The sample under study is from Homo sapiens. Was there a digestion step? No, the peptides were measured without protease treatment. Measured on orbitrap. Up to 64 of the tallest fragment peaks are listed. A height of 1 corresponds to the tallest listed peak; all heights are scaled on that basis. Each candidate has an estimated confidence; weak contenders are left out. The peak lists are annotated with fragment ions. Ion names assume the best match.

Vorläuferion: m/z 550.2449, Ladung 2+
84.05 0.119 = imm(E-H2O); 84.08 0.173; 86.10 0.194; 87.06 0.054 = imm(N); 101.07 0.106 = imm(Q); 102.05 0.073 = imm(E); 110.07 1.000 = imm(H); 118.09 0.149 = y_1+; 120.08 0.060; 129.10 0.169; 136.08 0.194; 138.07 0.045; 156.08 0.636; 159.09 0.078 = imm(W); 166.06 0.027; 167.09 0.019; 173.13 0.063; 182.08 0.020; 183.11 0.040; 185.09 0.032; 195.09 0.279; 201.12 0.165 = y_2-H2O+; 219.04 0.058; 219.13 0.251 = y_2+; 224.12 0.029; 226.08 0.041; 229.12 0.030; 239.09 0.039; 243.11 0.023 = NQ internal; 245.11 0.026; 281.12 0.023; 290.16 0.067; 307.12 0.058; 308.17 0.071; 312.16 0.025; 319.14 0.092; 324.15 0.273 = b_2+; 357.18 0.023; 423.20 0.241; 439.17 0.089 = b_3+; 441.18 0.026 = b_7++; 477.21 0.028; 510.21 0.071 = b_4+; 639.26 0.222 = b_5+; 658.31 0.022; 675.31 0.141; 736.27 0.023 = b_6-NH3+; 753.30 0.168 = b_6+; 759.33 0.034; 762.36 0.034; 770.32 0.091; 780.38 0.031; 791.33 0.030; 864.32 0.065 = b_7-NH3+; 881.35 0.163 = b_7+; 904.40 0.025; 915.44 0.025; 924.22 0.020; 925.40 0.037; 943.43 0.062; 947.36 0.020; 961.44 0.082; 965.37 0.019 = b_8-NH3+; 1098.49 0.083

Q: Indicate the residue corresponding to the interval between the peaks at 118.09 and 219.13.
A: It works out to 101.04, which fits threonine (T) (residue mass 101.05).

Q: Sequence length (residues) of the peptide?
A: Residues: 9.

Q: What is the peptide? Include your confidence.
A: WHDAENQTV, probability 99%

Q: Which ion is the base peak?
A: The peak at m/z 110.07 comes from imm(H), that is, the immonium ion of histidine.

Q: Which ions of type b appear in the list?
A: b2, b3, b4, b5, b6 and b7.

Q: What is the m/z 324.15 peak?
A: That peak, m/z 324.15, is b_2+: the first 2 residues (WH), charge 1+.